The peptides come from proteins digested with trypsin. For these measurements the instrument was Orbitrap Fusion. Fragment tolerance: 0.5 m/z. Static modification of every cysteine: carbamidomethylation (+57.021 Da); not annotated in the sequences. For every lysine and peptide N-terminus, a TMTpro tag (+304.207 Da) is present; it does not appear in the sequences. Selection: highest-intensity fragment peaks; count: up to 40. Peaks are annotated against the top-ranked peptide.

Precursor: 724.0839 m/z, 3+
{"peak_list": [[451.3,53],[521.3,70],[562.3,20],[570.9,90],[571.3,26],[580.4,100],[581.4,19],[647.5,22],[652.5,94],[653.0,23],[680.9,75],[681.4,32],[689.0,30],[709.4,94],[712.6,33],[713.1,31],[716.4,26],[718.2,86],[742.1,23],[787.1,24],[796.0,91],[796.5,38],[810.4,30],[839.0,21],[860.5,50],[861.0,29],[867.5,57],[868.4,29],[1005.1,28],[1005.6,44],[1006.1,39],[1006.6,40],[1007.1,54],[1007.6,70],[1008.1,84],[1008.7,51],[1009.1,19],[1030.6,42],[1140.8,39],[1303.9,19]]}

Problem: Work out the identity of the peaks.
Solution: y1 +K 451.3, y2 +E 580.4, y3 +E 709.4, y4 +T 810.4, y5 +G 867.5, y6 +Y 1030.6, b7++ 521.3, b8 +V 1140.8, b8++ 570.9, b9 +Y 1303.9, b9++ 652.5, b10++ +G 680.9, b12++ +TE 796.0, b13++ +E 860.5, b12-H2O++ 787.1, precursor-H2O+++ 718.2, y2 M+1 581.4, y5 M+1 868.4

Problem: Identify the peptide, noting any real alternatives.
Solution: LRPVAAEVYGTEEK
Confidence: 0.99

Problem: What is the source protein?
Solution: Lactotransferrin (LTF, F7BYZ5), residues 93 to 106; it is shared, with other genes numbering 1.

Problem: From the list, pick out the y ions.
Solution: y1, y2, y3, y4, y5 and y6.

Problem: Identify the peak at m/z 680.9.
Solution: m/z 680.9 = b10++; the first 10 residues (LRPVAAEVYG), charge 2+.